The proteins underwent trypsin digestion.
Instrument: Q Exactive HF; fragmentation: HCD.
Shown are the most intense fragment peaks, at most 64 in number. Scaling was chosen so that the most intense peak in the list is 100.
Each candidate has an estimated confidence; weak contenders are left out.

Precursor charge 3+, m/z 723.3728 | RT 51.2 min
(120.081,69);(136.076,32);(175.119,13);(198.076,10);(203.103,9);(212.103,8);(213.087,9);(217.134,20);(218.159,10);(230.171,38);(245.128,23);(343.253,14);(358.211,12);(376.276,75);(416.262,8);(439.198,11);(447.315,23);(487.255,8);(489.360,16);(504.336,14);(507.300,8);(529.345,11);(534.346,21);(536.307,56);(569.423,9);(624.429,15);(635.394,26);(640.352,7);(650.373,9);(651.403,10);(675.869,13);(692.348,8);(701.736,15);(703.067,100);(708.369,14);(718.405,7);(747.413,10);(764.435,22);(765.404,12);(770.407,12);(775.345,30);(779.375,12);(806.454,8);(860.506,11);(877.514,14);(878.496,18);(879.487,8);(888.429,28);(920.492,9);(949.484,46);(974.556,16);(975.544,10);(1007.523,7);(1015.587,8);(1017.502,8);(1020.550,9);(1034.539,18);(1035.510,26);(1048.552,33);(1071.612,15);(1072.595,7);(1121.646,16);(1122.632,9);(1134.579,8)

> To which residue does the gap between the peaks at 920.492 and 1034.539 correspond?
The residue mass of asparagine (N) is 114.043, which matches the gap of 114.047.

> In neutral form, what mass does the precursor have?
In daltons, 2167.097, from (m/z − 1.00728) × 3.

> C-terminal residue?
R = arginine.

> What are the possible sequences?
[TMT6plex]-EWDDLFVNNNYLAAVR (almost certain, 99%)

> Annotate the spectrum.
120.081 = immonium F; 136.076 = immonium Y; 175.119 = y1; 230.171 = tag ion; 416.262 = y4; 529.345 = y5; 775.345 = b4; 806.454 = y7; 888.429 = b5; 920.492 = y8; 1034.539 = y9; 1035.510 = b6; 1134.579 = b7
Apparently also in the isolation window: [TMT6plex]-EFADSLGVPFLETSAK[TMT6plex], 3+, precursor 723.74. Ions: 376.276 = y1; 447.315 = y2; 534.346 = y3; 635.394 = y4; 692.348 = b4; 764.435 = y5; 779.375 = b5; 877.514 = y6; 949.484 = b7; 1048.552 = b8; 1121.646 = y8